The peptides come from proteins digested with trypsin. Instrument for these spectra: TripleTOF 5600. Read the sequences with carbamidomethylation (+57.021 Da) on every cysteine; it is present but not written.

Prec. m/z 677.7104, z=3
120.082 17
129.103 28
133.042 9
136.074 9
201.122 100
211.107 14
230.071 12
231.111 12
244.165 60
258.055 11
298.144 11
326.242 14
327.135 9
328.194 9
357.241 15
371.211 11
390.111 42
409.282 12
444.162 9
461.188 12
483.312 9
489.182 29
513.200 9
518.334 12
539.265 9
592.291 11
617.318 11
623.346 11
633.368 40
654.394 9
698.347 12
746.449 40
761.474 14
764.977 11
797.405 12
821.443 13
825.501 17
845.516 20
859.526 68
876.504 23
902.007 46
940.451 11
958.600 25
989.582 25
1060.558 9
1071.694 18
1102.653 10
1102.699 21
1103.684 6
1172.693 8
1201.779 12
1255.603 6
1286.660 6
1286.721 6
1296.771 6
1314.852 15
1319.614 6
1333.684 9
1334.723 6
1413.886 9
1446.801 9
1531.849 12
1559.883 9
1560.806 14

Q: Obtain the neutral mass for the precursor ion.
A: Using (m/z − 1.00728) × 3, the mass is 2030.109 Da.

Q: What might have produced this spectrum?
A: DICNDVLVLLDKYLIPK
Chance of being right: 99%
Close rivals: none in contention

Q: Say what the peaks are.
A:
* 129.103 = y1-H2O
* 136.074 = imm(Y)
* 201.122 = a2
* 211.107 = b2-H2O
* 244.165 = y2
* 390.111 = internal CND
* 518.334 = internal KYLI
* 764.977 = y13++
* 876.504 = y7
* 902.007 = y15++
* 1102.699 = y9
* 1201.779 = y10
* 1314.852 = y11
* 1413.886 = y12

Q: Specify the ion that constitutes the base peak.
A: For m/z 201.122, the assignment is a2: the first 2 residues (DI), charge 1+, minus CO.

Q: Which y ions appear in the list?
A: y2, y7, y9, y10, y11, y12, y13 and y15.